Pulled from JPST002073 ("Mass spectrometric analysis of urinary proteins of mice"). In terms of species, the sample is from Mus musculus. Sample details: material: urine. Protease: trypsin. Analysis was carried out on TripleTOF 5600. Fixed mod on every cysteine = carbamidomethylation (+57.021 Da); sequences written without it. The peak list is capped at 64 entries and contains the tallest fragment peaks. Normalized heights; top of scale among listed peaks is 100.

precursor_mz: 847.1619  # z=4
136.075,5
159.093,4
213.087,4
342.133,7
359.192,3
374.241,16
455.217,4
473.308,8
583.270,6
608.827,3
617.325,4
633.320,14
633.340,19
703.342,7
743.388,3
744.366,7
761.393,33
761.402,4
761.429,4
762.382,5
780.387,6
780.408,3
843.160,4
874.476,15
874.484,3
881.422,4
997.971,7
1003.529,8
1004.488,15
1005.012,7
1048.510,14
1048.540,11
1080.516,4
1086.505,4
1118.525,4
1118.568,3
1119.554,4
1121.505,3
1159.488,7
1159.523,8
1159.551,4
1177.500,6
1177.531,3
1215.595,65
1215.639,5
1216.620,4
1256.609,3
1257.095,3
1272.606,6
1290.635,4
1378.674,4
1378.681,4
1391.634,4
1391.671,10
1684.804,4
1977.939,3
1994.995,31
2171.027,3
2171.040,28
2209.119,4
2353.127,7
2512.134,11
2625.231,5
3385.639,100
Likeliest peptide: LGSTCLASGWGSITPVKYEYPDELQCVNLK (secure, 99%)
Modifications: only the fixed ones; Monoisotopic mass: 3384.6370 Da; Share of listed intensity explained: 71%; Bond coverage: 15 of 29; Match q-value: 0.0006; Organism: Mus musculus; Measured neutral mass: 3384.618 Da; Order not shown by the fragments: L1-T4, C5-A7, S8-S12, V16-E19, N28-K30
Assignments: immonium Y (136.075) | immonium W (159.093) | internal-PD (213.087) | internal-PDE (342.133) | b4 (359.192) | y3 (374.241) | internal-PDEL (455.217) | y4 (473.308) | internal-PDELQ (583.270) | y15^3+ (633.320) | y5 (633.340) | b7 (703.342) | y6-NH3 (744.366) | y6 (761.402) | y7 (874.484) | y8 (1003.529) | b19^2+ (1004.488) | y17^2+ (1048.510) | y9 (1118.568) | b12-H2O (1159.523) | b12 (1177.531) | y10 (1215.595) | b23^2+ (1256.609) | b13-H2O (1272.606) | b13 (1290.635) | y11 (1378.674) | b14 (1391.671) | y16-NH3 (1977.939) | y16 (1994.995) | b20 (2171.040) | y18 (2209.119) | b23 (2512.134) | b24 (2625.231) | p (3385.639)